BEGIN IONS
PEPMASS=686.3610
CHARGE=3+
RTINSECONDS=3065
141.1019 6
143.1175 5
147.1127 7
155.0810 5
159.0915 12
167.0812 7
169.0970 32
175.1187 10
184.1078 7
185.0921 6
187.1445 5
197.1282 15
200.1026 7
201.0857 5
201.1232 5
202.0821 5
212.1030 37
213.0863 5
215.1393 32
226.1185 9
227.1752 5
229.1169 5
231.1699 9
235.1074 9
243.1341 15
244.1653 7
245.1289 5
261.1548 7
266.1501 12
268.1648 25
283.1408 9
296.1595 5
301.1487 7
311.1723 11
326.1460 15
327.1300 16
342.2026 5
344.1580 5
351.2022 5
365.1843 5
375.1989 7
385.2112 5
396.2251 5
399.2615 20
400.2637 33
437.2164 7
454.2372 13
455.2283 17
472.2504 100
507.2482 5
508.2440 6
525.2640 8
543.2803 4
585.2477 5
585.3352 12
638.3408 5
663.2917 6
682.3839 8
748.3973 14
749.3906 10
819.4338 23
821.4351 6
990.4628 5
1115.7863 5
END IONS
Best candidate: EIAQTLASNPNVAYLPGGNK - good, 90%
Mods: none
Molecular formula: C90H145N25O30
Theoretical neutral mass: 2056.0589 Da
Precursor error: +1.1 ppm
Explained intensity: 49%
Backbone bonds with an ion: 9 of 19
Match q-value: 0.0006
Source protein: Prohibitin (MMYC01_201135, A0A175WDS8)
Protein positions: 246-265
Neutral mass: 2056.061 Da
Peaks accounted for:
147.11: y1
212.10: int. PGG
215.14: a2
243.13: b2
261.15: y2
268.16: int. LPG
296.16: b3-18
301.15: y3-17
311.17: int. PNV
326.15: int. NPN
375.20: y4
455.23: y5-17
472.25: y5
525.26: b5-18
543.28: b5
585.34: y6
748.40: y7
749.39: y15-17^2+
819.43: y8

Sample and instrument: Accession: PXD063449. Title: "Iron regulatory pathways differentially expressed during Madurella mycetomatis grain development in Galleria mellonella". The sample was prepared from Madurella mycetomatis. Madurella mycetomatis grain formation was studied in a Galleria mellonella larval infection model by transcriptomics. Sample conditions: strain: MM55; material: mycelia; treatment: iron limitation; time: 7 days; medium: iron-deplete yeast nitrogen base with glucose and glutamine, pH 6.5; extract: SDS lysate, FASP tryptic digest. The digesting enzyme was trypsin. Mass spectrometer Q Exactive, fragmentation HCD.